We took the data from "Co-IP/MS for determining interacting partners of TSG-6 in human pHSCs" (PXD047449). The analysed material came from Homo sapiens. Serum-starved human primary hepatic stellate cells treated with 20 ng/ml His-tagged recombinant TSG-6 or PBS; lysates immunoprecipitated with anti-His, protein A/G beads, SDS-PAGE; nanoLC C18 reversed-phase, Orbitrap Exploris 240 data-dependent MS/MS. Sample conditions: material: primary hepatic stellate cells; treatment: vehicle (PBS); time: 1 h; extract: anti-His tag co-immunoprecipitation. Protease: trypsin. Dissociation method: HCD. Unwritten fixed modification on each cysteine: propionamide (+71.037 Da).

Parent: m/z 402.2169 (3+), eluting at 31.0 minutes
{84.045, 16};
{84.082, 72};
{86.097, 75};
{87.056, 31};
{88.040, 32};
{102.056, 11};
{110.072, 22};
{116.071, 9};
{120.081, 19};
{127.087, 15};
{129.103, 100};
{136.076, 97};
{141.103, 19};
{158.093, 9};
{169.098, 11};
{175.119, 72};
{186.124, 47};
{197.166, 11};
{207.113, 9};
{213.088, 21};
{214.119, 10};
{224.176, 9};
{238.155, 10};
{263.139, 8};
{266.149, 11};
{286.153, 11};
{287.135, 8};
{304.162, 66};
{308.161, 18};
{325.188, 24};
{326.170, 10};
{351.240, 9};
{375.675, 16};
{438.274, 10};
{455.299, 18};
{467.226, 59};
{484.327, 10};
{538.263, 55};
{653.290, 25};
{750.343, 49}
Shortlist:
1. NVKLPDAYER, 99%
Mods: none
Chemical formula: C53H85N15O17
Calculated mass: 1203.6248 Da
Matched intensity: 75%
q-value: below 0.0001
Protein: Glucose-6-phosphate 1-dehydrogenase (G6PD, P11413)
Protein positions: 430-439
Species: Homo sapiens
Measured neutral mass: 1203.629 Da
Marked peaks:
175.119	y1
304.162	y2
467.226	y3
538.263	y4
653.290	y5
750.343	y6
375.675	y6^2+
214.119	b2
455.299	b4
158.093	y1-NH3
286.153	y2-H2O
287.135	y2-NH3
325.188	b3-NH3
438.274	b4-NH3
87.056	a1
186.124	a2
213.088	internal-PD
326.170	internal-LPD
84.045	imm(E-H2O)
84.082	imm(K-NH3)
86.097	imm(L/I)
88.040	imm(D)
102.056	imm(E)
136.076	imm(Y)